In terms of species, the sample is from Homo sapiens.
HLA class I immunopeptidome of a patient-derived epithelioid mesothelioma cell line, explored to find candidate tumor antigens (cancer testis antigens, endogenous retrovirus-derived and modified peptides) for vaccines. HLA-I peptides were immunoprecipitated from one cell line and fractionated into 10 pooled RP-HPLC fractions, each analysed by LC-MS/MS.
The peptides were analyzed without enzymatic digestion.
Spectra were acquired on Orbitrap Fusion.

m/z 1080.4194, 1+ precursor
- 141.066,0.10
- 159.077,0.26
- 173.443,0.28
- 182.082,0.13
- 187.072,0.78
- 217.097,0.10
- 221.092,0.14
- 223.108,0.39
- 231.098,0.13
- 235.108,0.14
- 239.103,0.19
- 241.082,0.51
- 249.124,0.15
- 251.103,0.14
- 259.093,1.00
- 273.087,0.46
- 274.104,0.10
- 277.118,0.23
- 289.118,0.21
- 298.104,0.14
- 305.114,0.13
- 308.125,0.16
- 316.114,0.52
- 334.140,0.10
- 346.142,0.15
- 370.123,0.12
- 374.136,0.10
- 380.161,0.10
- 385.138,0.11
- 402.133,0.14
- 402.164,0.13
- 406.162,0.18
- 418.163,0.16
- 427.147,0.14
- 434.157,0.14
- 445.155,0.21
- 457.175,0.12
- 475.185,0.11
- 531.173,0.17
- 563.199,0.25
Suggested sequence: GEEEFSYGY
P(correct): 99%
Modifications: none | Chemical formula: C49H61N9O19 | Matched intensity: 32% | Backbone bonds with an ion: 6 of 8 | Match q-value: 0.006 | Source protein: Heterogeneous nuclear ribonucleoprotein U (HNRNPU, Q00839) | Taxon: Homo sapiens | Order not fixed by the main ion series: G1-E2, F5-S6
Fragment ions: 159.08 -> a2 | 182.08 -> y1 | 187.07 -> b2 | 221.09 -> y2-H2O | 239.10 -> y2 | 308.13 -> internal-SYG | 316.11 -> b3 | 402.16 -> y3 | 406.16 -> internal-EEF | 427.15 -> b4-H2O | 445.16 -> b4